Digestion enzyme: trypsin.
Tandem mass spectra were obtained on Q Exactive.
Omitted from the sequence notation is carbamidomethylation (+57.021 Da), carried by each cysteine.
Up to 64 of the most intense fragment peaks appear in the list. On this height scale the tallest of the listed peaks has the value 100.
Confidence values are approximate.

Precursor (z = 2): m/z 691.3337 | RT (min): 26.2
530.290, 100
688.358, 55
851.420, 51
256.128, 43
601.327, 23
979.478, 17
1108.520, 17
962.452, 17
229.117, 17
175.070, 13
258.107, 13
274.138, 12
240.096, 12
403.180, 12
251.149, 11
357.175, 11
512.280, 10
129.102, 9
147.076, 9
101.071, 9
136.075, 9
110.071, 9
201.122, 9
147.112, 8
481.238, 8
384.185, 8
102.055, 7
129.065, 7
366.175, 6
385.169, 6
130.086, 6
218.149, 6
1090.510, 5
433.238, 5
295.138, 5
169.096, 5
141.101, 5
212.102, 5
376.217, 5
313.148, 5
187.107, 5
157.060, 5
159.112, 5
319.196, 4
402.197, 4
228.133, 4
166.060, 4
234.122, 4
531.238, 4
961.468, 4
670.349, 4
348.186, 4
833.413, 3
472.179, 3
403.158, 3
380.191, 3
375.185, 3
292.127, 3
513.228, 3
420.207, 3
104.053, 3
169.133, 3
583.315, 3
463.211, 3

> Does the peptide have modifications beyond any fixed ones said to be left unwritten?
No modifications to list.

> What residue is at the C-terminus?
Lysine, i.e. K.

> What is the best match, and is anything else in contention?
#1 SSVEQYSAPGGTAK (0.99)

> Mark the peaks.
530.290,y6
688.358,y8
851.420,y9
256.128,b3-18
601.327,y7
979.478,y10
1108.520,y11
962.452,y10-17
229.117,VE internal
175.070,b2
258.107,EQ internal
274.138,b3
240.096,EQ-18 internal
403.180,b4
357.175,VEQ internal
512.280,y6-18
129.102,y1-18
147.076,a2
101.071,Q immonium
136.075,Y immonium
201.122,y2-17
147.112,y1
481.238,y10-18(2+)
384.185,PGGTA internal
102.055,E immonium
385.169,b4-18
130.086,y1-17
218.149,y2
1090.510,y11-18
433.238,y5
169.096,AP internal
141.101,AP-28 internal
212.102,PGG internal
376.217,y4
313.148,SAPG internal
187.107,SV internal
157.060,b2-18
159.112,SV-28 internal
319.196,y3
531.238,b5
961.468,y10-18
670.349,y8-18
833.413,y9-18
375.185,a4
292.127,QY internal
513.228,b5-18
583.315,y7-18

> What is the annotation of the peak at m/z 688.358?
m/z 688.358 is due to y8, that is, the last 8 residues (SAPGGTAK), charge 1+.

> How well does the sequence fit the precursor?
Calc. m/z 691.3333, error +0.5 ppm.

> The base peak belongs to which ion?
m/z 530.290 is y6: the last 6 residues (PGGTAK), charge 1+.